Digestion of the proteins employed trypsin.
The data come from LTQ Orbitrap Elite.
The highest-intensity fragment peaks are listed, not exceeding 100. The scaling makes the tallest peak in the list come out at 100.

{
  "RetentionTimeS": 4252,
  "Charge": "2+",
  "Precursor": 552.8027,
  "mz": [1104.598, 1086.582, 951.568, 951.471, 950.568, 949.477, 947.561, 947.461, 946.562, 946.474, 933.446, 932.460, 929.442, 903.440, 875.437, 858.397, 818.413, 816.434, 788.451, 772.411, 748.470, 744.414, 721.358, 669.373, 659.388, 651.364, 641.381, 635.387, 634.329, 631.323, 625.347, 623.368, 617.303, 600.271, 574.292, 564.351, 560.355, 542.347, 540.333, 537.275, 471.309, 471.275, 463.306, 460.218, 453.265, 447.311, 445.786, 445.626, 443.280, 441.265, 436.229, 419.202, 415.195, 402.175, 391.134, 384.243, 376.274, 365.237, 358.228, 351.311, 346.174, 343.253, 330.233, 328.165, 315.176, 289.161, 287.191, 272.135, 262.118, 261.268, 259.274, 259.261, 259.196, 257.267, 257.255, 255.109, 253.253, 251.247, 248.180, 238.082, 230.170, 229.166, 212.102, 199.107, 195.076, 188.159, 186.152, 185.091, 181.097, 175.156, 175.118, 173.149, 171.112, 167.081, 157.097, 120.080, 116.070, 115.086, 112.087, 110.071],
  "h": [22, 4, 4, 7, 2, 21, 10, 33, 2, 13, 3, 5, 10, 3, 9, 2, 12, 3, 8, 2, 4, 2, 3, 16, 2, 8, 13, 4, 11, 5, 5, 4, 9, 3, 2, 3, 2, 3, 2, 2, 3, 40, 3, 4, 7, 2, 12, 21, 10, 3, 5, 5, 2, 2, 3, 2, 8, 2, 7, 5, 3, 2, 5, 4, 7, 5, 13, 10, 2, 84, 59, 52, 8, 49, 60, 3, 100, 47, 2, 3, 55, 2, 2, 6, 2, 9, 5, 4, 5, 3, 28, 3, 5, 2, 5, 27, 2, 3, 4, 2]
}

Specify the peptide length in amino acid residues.
Number of residues: 8.

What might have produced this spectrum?
(tmt)-GPSPTFNR (99%)

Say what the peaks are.
112.087: imm R-NH3, 120.080: imm F, 175.118: y1+, 230.170: tag ion, 259.196: a1+, 272.135: y2-NH3+, 287.191: b1+, 289.161: y2+, 384.243: b2+, 419.202: y3-NH3+, 436.229: y3+, 443.280: a3+, 453.265: b3-H2O+, 471.275: b3+, 537.275: y4+, 617.303: y5-NH3+, 634.329: y5+, 641.381: a5+, 651.364: b5-H2O+, 669.373: b5+, 721.358: y6+, 818.413: y7+, 1104.598: prec+

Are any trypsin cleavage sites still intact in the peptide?
Zero missed sites.

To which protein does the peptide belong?
Protein LSM14 (MGAL_10B056198, A0A8B6BXL3), residues 152 to 159.

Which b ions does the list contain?
b1, b2, b3 and b5.

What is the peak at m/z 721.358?
What appears at m/z 721.358 is y6+, namely the last 6 residues (SPTFNR), charge 1+.